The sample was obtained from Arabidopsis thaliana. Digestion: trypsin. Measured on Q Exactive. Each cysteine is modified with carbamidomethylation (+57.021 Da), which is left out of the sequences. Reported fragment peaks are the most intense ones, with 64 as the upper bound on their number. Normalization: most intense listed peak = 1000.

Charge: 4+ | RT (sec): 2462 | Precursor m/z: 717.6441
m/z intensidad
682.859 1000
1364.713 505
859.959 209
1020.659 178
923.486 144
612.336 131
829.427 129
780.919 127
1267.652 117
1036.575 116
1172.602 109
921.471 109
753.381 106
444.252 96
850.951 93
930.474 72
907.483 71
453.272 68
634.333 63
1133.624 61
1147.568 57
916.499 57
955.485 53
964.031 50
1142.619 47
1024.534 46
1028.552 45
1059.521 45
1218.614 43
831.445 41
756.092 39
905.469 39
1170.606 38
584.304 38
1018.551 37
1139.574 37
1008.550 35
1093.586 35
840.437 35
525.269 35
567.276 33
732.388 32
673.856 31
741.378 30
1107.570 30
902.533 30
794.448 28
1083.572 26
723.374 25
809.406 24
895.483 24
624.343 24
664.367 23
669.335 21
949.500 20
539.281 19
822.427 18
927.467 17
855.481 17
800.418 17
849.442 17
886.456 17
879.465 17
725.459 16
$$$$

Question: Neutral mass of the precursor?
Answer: A neutral mass of 2866.547 Da follows from (m/z − 1.00728) × 4.

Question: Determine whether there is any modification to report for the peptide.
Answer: No modifications to list.

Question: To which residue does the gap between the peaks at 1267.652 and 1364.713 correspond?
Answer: The residue matching the gap of 97.061 is proline (P), residue mass 97.053.

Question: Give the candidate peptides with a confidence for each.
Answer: GLANDLPLELIGTPVPPSKDVEPAPEAK, very strong, 99%

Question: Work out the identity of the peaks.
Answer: y13²⁺ = 682.86, y13 = 1364.71, y17²⁺ = 859.96, b9 = 923.49, y6 = 612.34, y15²⁺ = 780.92, y12 = 1267.65, b10 = 1036.58, y4 = 444.25, y17-H2O²⁺ = 850.95, y18-H2O²⁺ = 907.48, int. LPLE = 453.27, y12²⁺ = 634.33, y22-H2O²⁺ = 1133.62, y18²⁺ = 916.50, y9 = 955.49, y19-H2O²⁺ = 964.03, y22²⁺ = 1142.62, y20-H2O²⁺ = 1028.55, y16²⁺ = 831.45, b9-H2O = 905.47, y11 = 1170.61, b6 = 584.30, b10-H2O = 1018.55, y8 = 840.44, int. PPSKD = 525.27, b6-NH3 = 567.28, y14²⁺ = 732.39, y13-H2O²⁺ = 673.86, y7 = 741.38, b8 = 794.45, y10 = 1083.57, y7-H2O = 723.37, y8-H2O = 822.43

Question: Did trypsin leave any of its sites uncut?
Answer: Yes; the enzyme missed 1, after K19.

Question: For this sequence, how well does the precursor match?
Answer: The calculated m/z is 717.6405, so the error is +5.1 ppm.